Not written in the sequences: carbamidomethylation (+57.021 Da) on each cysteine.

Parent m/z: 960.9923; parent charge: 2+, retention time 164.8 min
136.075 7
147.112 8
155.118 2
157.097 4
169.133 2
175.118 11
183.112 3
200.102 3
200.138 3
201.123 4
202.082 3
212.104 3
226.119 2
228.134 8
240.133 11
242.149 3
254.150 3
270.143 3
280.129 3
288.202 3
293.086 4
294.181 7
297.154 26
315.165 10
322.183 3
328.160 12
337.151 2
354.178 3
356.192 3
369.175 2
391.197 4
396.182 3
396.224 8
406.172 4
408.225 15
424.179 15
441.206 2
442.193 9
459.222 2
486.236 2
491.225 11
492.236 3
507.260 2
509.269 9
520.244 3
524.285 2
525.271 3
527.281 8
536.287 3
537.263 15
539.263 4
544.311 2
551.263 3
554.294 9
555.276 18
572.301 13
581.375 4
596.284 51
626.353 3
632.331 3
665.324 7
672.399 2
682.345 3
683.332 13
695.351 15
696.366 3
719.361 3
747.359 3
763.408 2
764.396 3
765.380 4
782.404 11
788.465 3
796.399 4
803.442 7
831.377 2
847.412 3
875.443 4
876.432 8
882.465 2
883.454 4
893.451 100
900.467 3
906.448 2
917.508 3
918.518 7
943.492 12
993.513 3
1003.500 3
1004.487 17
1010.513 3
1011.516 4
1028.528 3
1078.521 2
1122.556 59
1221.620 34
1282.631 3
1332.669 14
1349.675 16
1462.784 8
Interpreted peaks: y1+ at 147.112; y2+ at 294.181; y3+ at 408.225; y4+ at 539.263; y5+ at 596.284; y6+ at 695.351; y7+ at 796.399; y8+ at 893.451; y10+ at 1122.556; y11+ at 1221.620; y12+ at 1349.675; y13+ at 1462.784; b5+ at 459.222; b6+ at 572.301; b9+ at 900.467; b10+ at 1028.528; y3-NH3+ at 391.197; y8-H2O+ at 875.443; y8-NH3+ at 876.432; y9-H2O+ at 1003.500; y9-NH3+ at 1004.487; y12-NH3+ at 1332.669; b3-H2O+ at 240.133; b5-H2O+ at 441.206; b5-NH3+ at 442.193; b6-H2O+ at 554.294; b6-NH3+ at 555.276; b7-H2O+ at 682.345; b7-NH3+ at 683.332; b8-NH3+ at 782.404; b9-H2O+ at 882.465; b9-NH3+ at 883.454; b10-H2O+ at 1010.513; b10-NH3+ at 1011.516; internal VG at 157.097; internal SL-H2O at 183.112; internal NL-CO at 200.138; internal SL at 201.123; internal SN at 202.082; internal QP at 226.119; internal NL at 228.134; internal LQ at 242.149; internal LSN-H2O at 297.154; internal LSN at 315.165; internal NLQ at 356.192; internal PTVGM at 486.236
Peptide candidates:
#1 GSLSNLQVTQPTVGMNFK (confidence 99%)
Chemical formula: C83H137N23O27S
Calculated monoisotopic mass: 1919.9775 Da
Matched intensity: 69%
Bonds covered: 13 of 17
Protein's organism: Homo sapiens
Neutral mass: 1919.970 Da
Residues the ladder does not order: G1-N5

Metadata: Material from Homo sapiens was analysed. Experimental condition: material: glioblastoma cell line cells. Ions fragmented via HCD.